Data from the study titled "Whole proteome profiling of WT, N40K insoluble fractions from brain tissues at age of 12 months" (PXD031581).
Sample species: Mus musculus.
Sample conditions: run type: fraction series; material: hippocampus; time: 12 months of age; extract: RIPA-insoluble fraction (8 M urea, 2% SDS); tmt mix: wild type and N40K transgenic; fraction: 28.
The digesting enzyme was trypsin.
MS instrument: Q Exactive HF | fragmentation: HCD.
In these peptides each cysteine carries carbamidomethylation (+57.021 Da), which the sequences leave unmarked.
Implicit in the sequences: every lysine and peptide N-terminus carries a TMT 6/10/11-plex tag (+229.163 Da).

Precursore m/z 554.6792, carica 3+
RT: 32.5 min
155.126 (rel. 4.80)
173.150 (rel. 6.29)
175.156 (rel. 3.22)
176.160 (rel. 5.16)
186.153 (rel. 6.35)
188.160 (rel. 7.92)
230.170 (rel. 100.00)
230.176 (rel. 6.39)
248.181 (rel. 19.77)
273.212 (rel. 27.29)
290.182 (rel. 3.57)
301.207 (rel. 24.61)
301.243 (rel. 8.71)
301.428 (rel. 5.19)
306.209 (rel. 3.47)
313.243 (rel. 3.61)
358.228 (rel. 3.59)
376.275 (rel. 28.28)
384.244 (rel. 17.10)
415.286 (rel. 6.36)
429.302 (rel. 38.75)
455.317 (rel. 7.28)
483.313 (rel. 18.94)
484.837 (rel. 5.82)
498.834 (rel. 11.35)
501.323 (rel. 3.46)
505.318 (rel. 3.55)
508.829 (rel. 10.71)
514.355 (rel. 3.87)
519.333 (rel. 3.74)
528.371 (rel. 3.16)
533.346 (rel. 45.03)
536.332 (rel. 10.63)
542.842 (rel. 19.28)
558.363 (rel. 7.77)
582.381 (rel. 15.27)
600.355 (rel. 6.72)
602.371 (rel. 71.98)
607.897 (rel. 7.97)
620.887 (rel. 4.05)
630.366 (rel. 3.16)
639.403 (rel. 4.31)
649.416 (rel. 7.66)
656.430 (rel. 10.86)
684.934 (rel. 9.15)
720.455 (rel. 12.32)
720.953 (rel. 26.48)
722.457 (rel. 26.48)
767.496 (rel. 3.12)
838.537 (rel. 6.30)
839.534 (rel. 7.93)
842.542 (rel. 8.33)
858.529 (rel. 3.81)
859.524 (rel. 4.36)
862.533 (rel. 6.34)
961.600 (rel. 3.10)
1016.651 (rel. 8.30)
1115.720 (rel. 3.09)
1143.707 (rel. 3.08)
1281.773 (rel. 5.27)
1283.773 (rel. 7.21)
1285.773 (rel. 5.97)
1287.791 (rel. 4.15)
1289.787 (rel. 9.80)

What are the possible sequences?
AM(+15.99)VVGKPEK
Confidence: 0.99

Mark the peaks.
  230.170 tag ion
  602.371 y3
  533.346 precursor-CH4SO³⁺
  376.275 y1
  273.212 a1
  301.207 b1
  483.313 b3-CH4SO
  384.244 b2-CH4SO
  582.381 b4-CH4SO
  508.829 y5²⁺
  1016.651 y5
  607.897 y7²⁺
  558.363 y6²⁺
  639.403 b5-CH4SO
  514.355 int(VGK)
  505.318 y2
  1115.720 y6

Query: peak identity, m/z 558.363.
Peak at m/z 558.363, assigned y6²⁺: the last 6 residues (VGKPEK), charge 2+.

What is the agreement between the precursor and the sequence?
The theoretical m/z is 554.6791, which gives an error of +0.2 ppm.

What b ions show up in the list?
b1.